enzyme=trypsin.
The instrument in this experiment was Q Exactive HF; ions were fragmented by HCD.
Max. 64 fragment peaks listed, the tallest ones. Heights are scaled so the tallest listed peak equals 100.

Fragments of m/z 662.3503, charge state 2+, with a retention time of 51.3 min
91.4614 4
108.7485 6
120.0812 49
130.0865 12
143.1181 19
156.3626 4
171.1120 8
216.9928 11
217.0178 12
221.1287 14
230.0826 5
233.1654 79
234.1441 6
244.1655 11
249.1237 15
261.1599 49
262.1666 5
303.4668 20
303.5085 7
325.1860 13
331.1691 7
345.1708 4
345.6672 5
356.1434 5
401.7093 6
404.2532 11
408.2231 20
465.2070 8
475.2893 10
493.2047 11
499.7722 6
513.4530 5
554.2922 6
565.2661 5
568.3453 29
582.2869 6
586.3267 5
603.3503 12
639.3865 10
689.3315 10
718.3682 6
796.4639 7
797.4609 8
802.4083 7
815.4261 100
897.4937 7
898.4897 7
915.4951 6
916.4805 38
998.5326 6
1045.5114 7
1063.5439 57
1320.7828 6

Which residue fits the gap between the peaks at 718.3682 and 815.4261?
A gap of 97.0579 fits proline (P), residue mass 97.0528.

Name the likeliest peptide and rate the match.
1. LFFTPDQAGLSK 99%

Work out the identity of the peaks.
120.08 is imm. F, 130.09 is y1-NH3+, 143.12 is int GL-CO, 171.11 is int GL, 221.13 is int FT-CO, 233.17 is a2+, 234.14 is y2+, 249.12 is int FT, 261.16 is b2+, 404.25 is y4+, 408.22 is b3+, 475.29 is y5+, 582.29 is int PDQAGL, 586.33 is y6-NH3+, 603.35 is y6+, 718.37 is y7+, 815.43 is y8+, 916.48 is y9+, 1045.51 is y10-H2O+, 1063.54 is y10+

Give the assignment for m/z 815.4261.
m/z 815.4261 = y8+; the last 8 residues (PDQAGLSK), charge 1+.

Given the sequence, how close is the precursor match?
Since the calculated m/z is 662.3508, the error works out to -0.8 ppm.

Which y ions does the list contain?
y2, y4, y5, y6, y7, y8, y9 and y10.

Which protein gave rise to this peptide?
Ubiquitin-like modifier-activating enzyme 5 (Uba5, Q9VYY3), residues 116 to 127.